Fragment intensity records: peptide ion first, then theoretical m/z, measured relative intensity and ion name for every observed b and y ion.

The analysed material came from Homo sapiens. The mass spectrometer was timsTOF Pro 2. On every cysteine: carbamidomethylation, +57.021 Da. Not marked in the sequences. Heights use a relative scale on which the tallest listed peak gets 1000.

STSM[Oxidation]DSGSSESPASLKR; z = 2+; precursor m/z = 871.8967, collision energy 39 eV
416.298|190 "y3"
671.420|1000 "y6"
758.452|552 "y7"
974.527|396 "y9"
1072.374|569 "b11"
1118.580|569 "y11"
1205.612|741 "y12"

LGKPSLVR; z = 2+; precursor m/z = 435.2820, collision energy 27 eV
274.187|28 "y2"
299.208|30 "b3"
387.271|16 "y3"
396.261|29 "b4"
474.303|76 "y4"
483.293|30 "b5"
571.356|1000 "y5"
596.377|14 "b6"
695.445|27 "b7"
699.451|60 "y6"
756.473|115 "y7"

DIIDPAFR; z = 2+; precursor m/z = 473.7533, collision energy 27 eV
229.118|210 "b2"
342.202|86 "b3"
393.224|122 "y3"
457.229|197 "b4"
490.277|1000 "y4"
605.304|159 "y5"
718.388|465 "y6"

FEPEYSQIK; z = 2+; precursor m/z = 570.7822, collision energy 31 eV
260.197|43 "y2"
277.118|122 "b2"
374.171|42 "b3"
388.255|43 "y3"
475.287|172 "y4"
503.214|37 "b4"
638.351|232 "y5"
767.393|143 "y6"
864.446|1000 "y7"
993.489|36 "y8"

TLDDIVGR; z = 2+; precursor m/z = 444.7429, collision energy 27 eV
330.166|76 "b3"
331.209|180 "y3"
444.293|224 "y4"
445.193|118 "b4"
559.320|270 "y5"
657.345|150 "b6"
674.347|1000 "y6"
787.431|134 "y7"

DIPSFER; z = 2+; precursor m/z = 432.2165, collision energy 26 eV
229.118|61 "b2"
304.162|28 "y2"
451.230|146 "y3"
538.262|271 "y4"
635.315|1000 "y5"
748.399|33 "y6"

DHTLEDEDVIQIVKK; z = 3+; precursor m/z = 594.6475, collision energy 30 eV
253.093|246 "b2"
275.208|581 "y2"
308.213|425 "y5++"
354.141|352 "b3"
364.755|385 "y6++"
374.276|391 "y3"
414.289|575 "y7++"
467.225|369 "b4"
471.803|776 "y8++"
478.186|330 "b8++"
487.360|318 "y4"
536.324|67 "y9++"
584.262|279 "b10++"
596.267|1000 "b5"
615.419|765 "y5"
648.291|313 "b11++"
658.359|536 "y11++"
711.294|302 "b6"
714.901|251 "y12++"
728.503|754 "y6"
765.425|402 "y13++"
827.571|140 "y7"
840.337|285 "b7"
942.598|117 "y8"
955.364|838 "b8"
1054.432|330 "b9"
1071.641|145 "y9"
1186.668|291 "y10"
1295.575|56 "b11"
1315.710|240 "y11"

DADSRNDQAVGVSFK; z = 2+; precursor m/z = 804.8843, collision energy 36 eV
187.071|1000 "b2"
381.213|638 "y3"
480.282|688 "y4"
537.303|638 "y5"
636.372|337 "y6"
774.301|962 "b7"
835.467|663 "y8"
902.360|262 "b8"
973.397|775 "b9"
1072.465|950 "b10"
1129.487|325 "b11"
1228.555|413 "b12"
1315.587|350 "b13"
1462.656|625 "b14"

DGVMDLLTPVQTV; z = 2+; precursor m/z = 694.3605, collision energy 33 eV
219.134|310 "y2"
272.124|363 "b3"
347.193|421 "y3"
446.261|327 "y4"
518.192|304 "b5"
543.314|1000 "y5"
631.276|211 "b6"
644.361|503 "y6"
744.360|854 "b7"
757.445|275 "y7"
845.407|438 "b8"
870.529|257 "y8"
942.460|351 "b9"
985.556|322 "y9"
1041.529|304 "b10"
1116.597|64 "y10"
1169.587|205 "b11"
1270.635|146 "b12"

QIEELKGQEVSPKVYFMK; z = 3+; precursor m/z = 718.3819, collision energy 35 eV
242.150|504 "b2"
278.153|279 "y2"
371.193|595 "b3"
425.222|406 "y3"
456.754|469 "y7++"
500.235|487 "b4"
500.270|522 "y8++"
549.804|856 "y9++"
577.806|955 "b10++"
588.285|225 "y4"
613.319|469 "b5"
678.355|658 "y11++"
687.353|522 "y5"
706.866|504 "y12++"
770.913|595 "y13++"
798.436|387 "b7"
815.448|396 "y6"
827.455|396 "y14++"
864.962|757 "b15++"
891.977|856 "y15++"
912.501|729 "y7"
956.498|1000 "y16++"
999.533|423 "y8"
1004.016|622 "b17++"
1013.040|567 "y17++"
1055.537|351 "b9"
1098.602|225 "y9"
1154.605|532 "b10"
1227.644|198 "y10"
1241.637|99 "b11"
1412.724|423 "y12"

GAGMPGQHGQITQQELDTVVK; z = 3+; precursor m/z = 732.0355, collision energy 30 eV
317.128|180 "b4"
345.250|50 "y3"
414.181|55 "b5"
446.297|173 "y4"
461.203|182 "b10++"
466.258|169 "y8++"
471.202|107 "b6"
517.745|162 "b11++"
561.324|127 "y5"
568.269|138 "b12++"
580.812|189 "y10++"
599.261|75 "b7"
632.299|154 "b13++"
637.354|88 "y11++"
674.408|68 "y6"
696.328|279 "b14++"
760.849|125 "b15++"
793.341|105 "b9"
798.423|127 "y14++"
803.451|180 "y7"
817.391|123 "b16++"
862.452|92 "y15++"
874.905|59 "b17++"
890.963|134 "y16++"
921.400|64 "b10"
931.509|145 "y8"
939.489|1000 "y17++"
1005.010|121 "y18++"
1033.520|92 "y19++"
1059.568|105 "y9"
1135.531|101 "b12"
1160.616|99 "y10"
1263.590|46 "b13"

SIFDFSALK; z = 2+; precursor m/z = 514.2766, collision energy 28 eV
331.234|180 "y3"
418.266|112 "y4"
463.219|52 "b4"
565.334|373 "y5"
610.287|142 "b5"
680.361|148 "y6"
768.356|25 "b7"
827.430|1000 "y7"
940.514|99 "y8"